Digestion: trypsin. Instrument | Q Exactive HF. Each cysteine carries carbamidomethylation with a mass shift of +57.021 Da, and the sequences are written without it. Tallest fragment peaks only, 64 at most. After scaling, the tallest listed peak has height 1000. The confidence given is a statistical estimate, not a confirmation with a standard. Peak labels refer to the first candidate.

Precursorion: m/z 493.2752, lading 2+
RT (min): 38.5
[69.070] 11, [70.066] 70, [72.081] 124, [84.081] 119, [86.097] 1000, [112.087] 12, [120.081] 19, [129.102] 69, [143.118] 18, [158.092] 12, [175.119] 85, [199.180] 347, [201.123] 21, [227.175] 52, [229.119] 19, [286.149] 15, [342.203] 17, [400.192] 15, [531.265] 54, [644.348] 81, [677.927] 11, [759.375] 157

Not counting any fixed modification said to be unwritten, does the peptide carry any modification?
No, nothing to report.

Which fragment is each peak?
y1 at 175.119, y4 at 531.265, y5 at 644.348, y6 at 759.375, b2 at 227.175, b3 at 342.203, y1-NH3 at 158.092, y2-NH3 at 286.149, y3-NH3 at 400.192, a2 at 199.180, internal-ID-CO at 201.123, internal-ID at 229.119, immonium L/I at 86.097, immonium R-NH3 at 112.087

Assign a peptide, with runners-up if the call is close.
LIDLNNQR
Conf.: almost certain, 99%